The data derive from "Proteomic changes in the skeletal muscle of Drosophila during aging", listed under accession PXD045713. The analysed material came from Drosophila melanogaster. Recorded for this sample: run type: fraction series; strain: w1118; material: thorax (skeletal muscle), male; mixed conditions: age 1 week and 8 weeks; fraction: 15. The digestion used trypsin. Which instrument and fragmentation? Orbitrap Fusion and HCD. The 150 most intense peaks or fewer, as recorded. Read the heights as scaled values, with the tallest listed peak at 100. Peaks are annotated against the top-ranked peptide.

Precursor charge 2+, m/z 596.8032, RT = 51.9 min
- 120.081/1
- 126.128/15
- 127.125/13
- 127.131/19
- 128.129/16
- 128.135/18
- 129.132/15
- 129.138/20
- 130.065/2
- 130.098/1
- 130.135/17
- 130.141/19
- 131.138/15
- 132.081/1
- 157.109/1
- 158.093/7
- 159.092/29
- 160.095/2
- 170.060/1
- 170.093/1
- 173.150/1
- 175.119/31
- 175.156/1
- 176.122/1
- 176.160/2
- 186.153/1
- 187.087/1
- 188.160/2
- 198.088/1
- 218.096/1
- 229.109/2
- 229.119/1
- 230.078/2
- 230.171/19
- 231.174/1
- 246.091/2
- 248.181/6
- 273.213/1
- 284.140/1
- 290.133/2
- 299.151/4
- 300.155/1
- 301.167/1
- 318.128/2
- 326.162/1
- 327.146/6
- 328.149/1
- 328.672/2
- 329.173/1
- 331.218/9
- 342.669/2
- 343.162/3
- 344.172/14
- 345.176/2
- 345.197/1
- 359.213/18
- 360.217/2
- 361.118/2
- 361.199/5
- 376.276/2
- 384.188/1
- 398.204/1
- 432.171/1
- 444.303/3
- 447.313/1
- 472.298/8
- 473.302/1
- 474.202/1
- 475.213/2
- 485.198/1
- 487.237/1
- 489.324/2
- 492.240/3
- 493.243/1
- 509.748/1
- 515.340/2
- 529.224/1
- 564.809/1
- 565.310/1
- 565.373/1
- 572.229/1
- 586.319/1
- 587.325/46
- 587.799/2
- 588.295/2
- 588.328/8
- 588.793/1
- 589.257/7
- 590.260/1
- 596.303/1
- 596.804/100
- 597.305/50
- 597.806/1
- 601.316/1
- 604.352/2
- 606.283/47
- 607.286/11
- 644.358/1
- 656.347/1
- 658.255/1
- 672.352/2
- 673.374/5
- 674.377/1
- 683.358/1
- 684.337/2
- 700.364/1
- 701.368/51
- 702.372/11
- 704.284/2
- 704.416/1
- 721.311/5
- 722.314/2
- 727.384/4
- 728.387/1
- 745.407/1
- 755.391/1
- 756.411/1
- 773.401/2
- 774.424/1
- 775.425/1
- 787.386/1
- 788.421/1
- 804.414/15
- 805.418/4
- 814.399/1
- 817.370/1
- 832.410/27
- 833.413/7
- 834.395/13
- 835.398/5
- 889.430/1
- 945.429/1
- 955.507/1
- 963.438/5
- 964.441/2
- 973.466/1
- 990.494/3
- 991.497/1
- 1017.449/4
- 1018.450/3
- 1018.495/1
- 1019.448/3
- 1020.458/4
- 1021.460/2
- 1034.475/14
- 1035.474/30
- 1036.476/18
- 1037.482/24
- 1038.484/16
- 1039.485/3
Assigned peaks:
| m/z | ion |
|---|---|
| 175.119 | y1+ +R |
| 361.199 | y2+ +W |
| 492.240 | y3+ +M |
| 606.283 | y4+ +N |
| 721.311 | y5+ +D |
| 834.395 | y6+ +I |
| 359.213 | b1+ +(+229.16)-E |
| 472.298 | b2+ +I |
| 587.325 | b3+ +D |
| 701.368 | b4+ +N |
| 832.410 | b5+ +M |
| 1018.495 | b6+ +W |
| 157.109 | y1-H2O+ |
| 158.093 | y1-NH3+ |
| 344.172 | y2-NH3+ |
| 475.213 | y3-NH3+ |
| 589.257 | y4-NH3+ |
| 704.284 | y5-NH3+ |
| 817.370 | y6-NH3+ |
| 683.358 | b4-H2O+ |
| 684.337 | b4-NH3+ |
| 814.399 | b5-H2O+ |
| 331.218 | a1+ |
| 444.303 | a2+ |
| 673.374 | a4+ |
| 804.414 | a5+ |
| 990.494 | a6+ |
| 587.799 | precursor-H2O++ |
| 596.804 | precursor++ |
| 218.096 | internal-NM-CO |
| 229.119 | internal-ID |
| 230.078 | internal-DN |
| 246.091 | internal-NM |
| 290.133 | internal-MW-CO |
| 318.128 | internal-MW |
| 343.162 | internal-IDN |
| 361.118 | internal-DNM |
| 432.171 | internal-NMW |
| 474.202 | internal-IDNM |
| 159.092 | immonium W |
| 230.171 | cleaved tag |
| 126.128 | tag reporter |
| 127.125 | tag reporter |
| 127.131 | tag reporter |
| 128.129 | tag reporter |
| 128.135 | tag reporter |
| 129.132 | tag reporter |
| 129.138 | tag reporter |
| 130.135 | tag reporter |
| 130.141 | tag reporter |
| 131.138 | tag reporter |
| 160.095 | immonium W isotope |
| 176.122 | y1+ isotope |
| 231.174 | cleaved tag isotope |
| 345.176 | y2-NH3+ isotope |
| 360.217 | b1+ isotope |
| 473.302 | b2+ isotope |
| 493.243 | y3+ isotope |
| 588.295 | precursor-H2O++ isotope |
| 588.328 | b3+ isotope |
| 588.793 | precursor-H2O++ 2nd isotope |
| 590.260 | y4-NH3+ isotope |
| 597.305 | precursor++ isotope |
| 597.806 | precursor++ 2nd isotope |
| 607.286 | y4+ isotope |
| 674.377 | a4+ isotope |
| 702.372 | b4+ isotope |
| 722.314 | y5+ isotope |
| 805.418 | a5+ isotope |
| 833.413 | b5+ isotope |
| 835.398 | y6+ isotope |
| 991.497 | a6+ isotope |
Leading candidate: (+229.16)-EIDNMWR, probability 99%
Mass error: +0.8 ppm
Cleavages seen: 6 of 6
Organism: Drosophila melanogaster
Order not fixed by the main ion series: none